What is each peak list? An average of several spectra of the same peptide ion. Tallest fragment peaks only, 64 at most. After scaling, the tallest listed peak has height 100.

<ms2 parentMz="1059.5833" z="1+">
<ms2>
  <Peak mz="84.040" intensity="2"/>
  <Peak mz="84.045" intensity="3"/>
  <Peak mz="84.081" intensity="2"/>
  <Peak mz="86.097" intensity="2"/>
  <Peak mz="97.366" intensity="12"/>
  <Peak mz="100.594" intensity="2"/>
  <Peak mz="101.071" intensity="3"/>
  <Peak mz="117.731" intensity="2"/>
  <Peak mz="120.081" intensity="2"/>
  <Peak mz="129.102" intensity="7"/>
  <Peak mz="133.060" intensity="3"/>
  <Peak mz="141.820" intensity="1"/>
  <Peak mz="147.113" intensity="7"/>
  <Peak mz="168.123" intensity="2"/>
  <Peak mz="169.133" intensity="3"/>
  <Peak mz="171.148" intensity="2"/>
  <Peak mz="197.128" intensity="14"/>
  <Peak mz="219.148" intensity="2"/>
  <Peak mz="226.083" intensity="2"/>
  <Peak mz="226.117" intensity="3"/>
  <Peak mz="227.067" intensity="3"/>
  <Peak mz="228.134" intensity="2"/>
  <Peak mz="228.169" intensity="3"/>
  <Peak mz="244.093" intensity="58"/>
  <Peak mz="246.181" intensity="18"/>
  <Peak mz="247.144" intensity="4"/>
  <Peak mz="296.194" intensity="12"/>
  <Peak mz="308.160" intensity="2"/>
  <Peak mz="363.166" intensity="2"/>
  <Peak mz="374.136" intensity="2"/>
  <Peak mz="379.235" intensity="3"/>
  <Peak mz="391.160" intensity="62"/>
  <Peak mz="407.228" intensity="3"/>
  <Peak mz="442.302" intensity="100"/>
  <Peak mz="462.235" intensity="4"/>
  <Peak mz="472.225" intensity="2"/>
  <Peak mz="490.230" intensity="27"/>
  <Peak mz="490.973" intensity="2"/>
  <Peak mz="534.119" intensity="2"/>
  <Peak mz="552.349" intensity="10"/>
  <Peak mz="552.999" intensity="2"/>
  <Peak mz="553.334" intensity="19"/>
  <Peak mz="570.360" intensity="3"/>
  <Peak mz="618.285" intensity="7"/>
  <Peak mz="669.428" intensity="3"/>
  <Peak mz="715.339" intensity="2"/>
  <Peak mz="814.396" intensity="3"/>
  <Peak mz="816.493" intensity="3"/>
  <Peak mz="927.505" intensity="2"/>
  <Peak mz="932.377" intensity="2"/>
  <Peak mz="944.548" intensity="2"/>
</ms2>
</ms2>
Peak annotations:
mz,ion
147.113,y1 +K
246.181,y2 +V
442.302,y4 +PV
570.360,y5 +Q
669.428,y6 +V
816.493,y7 +F
944.548,y8 +Q
244.093,b2 +DQ
391.160,b3 +F
490.230,b4 +V
618.285,b5 +Q
715.339,b6 +P
129.102,y1-H2O
228.169,y2-H2O
553.334,y5-NH3
363.166,a3
462.235,a4
169.133,int PV-CO
197.128,int PV
219.148,int FV-CO
226.117,int QP
228.134,int VQ
247.144,int FV
296.194,int PVV
84.045,Imm-Q-NH3
84.081,Imm-K-NH3
101.071,Imm-Q
120.081,Imm-F
Peptide matches: {"DQFVQPVVK": "99%"}
Mods: none
Calculated monoisotopic mass: 1058.5760 Da
Backbone bonds with an ion: 8 of 8
Protein: Osmotically-inducible putative lipoprotein OsmE (osmE, P0ADB1)
Organism: Escherichia coli

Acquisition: Sampled organism(s): Escherichia coli. Dissociation method: HCD.